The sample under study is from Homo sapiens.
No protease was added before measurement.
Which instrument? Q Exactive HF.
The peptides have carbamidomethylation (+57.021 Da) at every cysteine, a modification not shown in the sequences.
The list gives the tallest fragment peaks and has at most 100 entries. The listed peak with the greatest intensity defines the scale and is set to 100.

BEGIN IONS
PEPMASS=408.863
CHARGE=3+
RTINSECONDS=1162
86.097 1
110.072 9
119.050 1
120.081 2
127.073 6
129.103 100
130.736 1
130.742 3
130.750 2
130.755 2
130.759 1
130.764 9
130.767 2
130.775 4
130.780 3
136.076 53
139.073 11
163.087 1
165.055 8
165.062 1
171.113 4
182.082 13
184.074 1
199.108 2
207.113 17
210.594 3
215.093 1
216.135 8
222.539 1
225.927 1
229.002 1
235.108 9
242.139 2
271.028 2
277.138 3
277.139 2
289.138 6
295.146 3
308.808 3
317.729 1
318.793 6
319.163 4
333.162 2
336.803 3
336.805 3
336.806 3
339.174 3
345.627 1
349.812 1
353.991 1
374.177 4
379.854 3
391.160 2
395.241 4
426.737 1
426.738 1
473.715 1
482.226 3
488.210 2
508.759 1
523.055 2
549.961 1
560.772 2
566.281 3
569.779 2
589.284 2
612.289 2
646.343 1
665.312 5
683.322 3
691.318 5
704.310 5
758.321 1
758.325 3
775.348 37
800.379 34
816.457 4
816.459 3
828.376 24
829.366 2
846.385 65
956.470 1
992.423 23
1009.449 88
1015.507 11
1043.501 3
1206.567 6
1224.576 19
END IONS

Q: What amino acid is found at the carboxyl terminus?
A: Tyrosine, written Y.

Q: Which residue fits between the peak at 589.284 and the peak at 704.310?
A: Spacing 115.026 -> aspartate (D), residue mass 115.027.

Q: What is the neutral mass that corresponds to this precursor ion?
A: Neutral mass = 3 × (m/z − 1.00728) = 1223.567 Da.

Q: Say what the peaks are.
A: {"y8": 1009.449, "y7": 846.385, "immonium Y": 136.076, "y6": 775.348, "y7-18": 828.376, "y8-17": 992.423, "precursor": 1224.576, "internal YA-28": 207.113, "y1": 182.082, "a9": 1015.507, "internal YA": 235.108, "immonium H": 110.072, "b2": 216.135, "y5": 704.310, "y9^3+": 379.854, "b9": 1043.501, "y4^2+": 295.146, "y4": 589.284, "b2-17": 199.108, "y7-17": 829.366, "y6-17": 758.321}

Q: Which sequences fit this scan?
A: SKYAADRNHY - 99%